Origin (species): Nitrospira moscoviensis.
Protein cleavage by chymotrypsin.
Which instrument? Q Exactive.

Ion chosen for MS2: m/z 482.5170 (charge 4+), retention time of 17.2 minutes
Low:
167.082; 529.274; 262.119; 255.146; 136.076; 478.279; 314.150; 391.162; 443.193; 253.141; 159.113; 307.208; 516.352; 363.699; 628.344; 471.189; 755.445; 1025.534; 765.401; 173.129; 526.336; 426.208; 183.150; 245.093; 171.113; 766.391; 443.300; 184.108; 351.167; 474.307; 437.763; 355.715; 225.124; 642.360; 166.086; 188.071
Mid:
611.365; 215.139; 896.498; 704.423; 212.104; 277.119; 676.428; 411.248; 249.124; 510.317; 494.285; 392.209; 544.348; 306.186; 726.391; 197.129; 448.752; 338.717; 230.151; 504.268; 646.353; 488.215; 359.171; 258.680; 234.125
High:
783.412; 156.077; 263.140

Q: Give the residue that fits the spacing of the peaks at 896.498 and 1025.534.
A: The residue matching the gap of 129.036 is glutamate (E), residue mass 129.043.

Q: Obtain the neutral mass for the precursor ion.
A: Mass (neutral) 1926.039 Da, computed as (m/z − 1.00728) × 4.

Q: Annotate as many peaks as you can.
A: 156.077 [y1], 255.146 [y2], 411.248 [y3], 510.317 [y4], 611.365 [y5], 306.186 [y5++], 726.391 [y6], 363.699 [y6++], 783.412 [y7], 392.209 [y7++], 896.498 [y8], 448.752 [y8++], 1025.534 [y9], 230.151 [b2], 544.348 [b5], 755.445 [b7], 765.401 [y7-H2O], 766.391 [y7-NH3], 504.268 [y9-H2O++], 171.113 [b3-NH3++], 526.336 [b5-H2O], 516.352 [a5], 184.108 [PN-CO internal], 197.129 [VP internal], 212.104 [PN internal], 234.125 [NF-CO internal], 249.124 [FE-CO internal], 262.119 [NF internal], 277.119 [FE internal], 359.171 [PNF internal], 391.162 [NFE internal], 443.300 [KKSV internal], 488.215 [PNFE internal]

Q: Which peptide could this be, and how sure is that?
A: TKKSVPNFEIGDTVRVH, confident, 99%

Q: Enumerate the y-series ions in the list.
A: y1, y2, y3, y4, y5, y6, y7, y8 and y9.

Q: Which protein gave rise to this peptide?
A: Large ribosomal subunit protein bL19 (rplS, A0A0K2GG95), residues 12 to 28.